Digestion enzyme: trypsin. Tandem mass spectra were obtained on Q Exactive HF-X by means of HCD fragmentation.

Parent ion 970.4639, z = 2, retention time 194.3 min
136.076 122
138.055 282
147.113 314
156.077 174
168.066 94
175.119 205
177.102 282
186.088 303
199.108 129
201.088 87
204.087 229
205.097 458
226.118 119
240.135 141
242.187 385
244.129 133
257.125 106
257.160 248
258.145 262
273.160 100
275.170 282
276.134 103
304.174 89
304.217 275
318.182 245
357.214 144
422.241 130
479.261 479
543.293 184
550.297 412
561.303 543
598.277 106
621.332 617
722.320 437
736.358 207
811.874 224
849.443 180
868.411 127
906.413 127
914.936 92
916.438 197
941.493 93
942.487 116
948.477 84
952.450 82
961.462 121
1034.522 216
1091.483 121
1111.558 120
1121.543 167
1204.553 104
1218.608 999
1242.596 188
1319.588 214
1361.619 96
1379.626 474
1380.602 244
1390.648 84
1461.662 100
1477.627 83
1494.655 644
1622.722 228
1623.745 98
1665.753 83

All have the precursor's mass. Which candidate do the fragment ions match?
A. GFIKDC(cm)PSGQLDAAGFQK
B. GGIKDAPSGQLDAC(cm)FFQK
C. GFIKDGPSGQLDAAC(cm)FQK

GFIKDC(cm)PSGQLDAAGFQK, option A. Looking at matched b and y ions, we get 27 for A, 4 for B and 12 for C.

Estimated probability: 0.99
Fragment assignments: y1 at 147.113, y2 at 275.170, y3 at 422.241, y4 at 479.261, y5 at 550.297, y6 at 621.332, y7 at 736.358, y8 at 849.443, y10 at 1034.522, y11 at 1121.543, y12 at 1218.608, y13 at 1379.626, y14 at 1494.655, y15 at 1622.722, y15(2+) at 811.874, y16(2+) at 868.411, b2 at 205.097, b3 at 318.182, b5 at 561.303, b6 at 722.320, b8 at 906.413, b10 at 1091.483, b11 at 1204.553, b12 at 1319.588, b13 at 1390.648, b14 at 1461.662, b16 at 1665.753, y2-H2O at 257.160, y2-NH3 at 258.145, y13-H2O at 1361.619, y14-NH3 at 1477.627, b5-H2O at 543.293, a2 at 177.102, precursor-H2O(2+) at 961.462, internal-GQ at 186.088, internal-IK at 242.187, internal-KD at 244.129, internal-FQ at 276.134, internal-IKD at 357.214, internal-PSGQLD at 598.277